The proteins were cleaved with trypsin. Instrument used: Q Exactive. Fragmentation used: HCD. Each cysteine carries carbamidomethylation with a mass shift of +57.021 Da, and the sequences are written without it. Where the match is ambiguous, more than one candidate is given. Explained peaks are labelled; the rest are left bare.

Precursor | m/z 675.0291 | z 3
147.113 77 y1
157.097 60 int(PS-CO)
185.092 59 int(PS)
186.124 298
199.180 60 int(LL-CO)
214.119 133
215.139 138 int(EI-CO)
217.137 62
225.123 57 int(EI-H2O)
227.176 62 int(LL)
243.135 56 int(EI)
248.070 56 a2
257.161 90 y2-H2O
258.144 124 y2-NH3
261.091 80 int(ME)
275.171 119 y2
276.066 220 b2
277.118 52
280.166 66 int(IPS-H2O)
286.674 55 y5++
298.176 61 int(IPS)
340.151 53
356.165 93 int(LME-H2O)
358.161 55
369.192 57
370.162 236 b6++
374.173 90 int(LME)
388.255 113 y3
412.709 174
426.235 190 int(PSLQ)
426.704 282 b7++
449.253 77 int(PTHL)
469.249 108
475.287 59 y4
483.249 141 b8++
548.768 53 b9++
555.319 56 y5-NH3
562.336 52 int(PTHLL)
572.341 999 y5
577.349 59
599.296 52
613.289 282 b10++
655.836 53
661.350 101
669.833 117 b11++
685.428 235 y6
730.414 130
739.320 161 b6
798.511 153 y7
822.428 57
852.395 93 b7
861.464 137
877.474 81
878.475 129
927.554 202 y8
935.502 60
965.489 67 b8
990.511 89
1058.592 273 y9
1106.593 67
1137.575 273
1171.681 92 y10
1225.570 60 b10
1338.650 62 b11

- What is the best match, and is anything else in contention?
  {"DCKPTHLLMEIIPSLQK": 0.99}
Likely co-fragmented peptide: NVFESLTGDLAGK (2+), giving 214.119 [b2], 661.350 [y7], 861.464 [y9], 990.511 [y10], 1137.575 [y11]